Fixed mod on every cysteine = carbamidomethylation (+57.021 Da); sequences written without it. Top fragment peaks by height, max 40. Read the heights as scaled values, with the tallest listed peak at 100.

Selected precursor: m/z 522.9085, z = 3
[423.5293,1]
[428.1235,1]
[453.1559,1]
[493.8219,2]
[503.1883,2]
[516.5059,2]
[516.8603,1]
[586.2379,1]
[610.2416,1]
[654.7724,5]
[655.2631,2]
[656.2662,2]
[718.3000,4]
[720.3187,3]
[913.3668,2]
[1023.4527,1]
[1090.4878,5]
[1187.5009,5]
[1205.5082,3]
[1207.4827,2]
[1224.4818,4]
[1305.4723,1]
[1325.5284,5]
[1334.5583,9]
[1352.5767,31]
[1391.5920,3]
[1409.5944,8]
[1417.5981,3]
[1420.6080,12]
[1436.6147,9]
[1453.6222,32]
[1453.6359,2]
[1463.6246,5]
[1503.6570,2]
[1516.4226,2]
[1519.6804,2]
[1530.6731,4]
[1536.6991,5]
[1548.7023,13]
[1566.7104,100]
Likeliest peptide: unassigned

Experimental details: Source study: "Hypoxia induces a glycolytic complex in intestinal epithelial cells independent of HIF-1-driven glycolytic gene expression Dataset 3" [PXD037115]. The sample analysed here came from Homo sapiens. Conditions of this sample: strain: Caco-2; material: cells. Proteins were cut into peptides with trypsin. Mass spectrometer: Q Exactive. The peak lists were processed by MaxQuant, which moves fragments of known charge to their 1+ m/z.